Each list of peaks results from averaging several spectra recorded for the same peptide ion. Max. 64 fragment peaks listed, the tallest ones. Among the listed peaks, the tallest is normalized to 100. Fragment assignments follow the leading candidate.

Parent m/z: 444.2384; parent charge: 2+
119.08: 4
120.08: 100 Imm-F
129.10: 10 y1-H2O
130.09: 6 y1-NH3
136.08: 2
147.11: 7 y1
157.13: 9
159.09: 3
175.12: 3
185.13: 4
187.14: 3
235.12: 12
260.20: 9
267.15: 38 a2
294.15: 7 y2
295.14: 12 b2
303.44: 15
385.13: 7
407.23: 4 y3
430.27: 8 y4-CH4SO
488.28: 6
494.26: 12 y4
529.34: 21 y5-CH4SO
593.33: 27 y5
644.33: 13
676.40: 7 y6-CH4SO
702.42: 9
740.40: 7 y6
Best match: FFVSLM[Oxidation]K (confident, 99%)
PTMs: oxidation on M6
Elemental formula: C43H66N8O10S
Monoisotopic mass: 886.4623 Da
Bonds covered: 6 of 6
Protein's organism: Escherichia coli
Order taken from the database: none

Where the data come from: Organism of origin: Escherichia coli. Peptides were fragmented with HCD.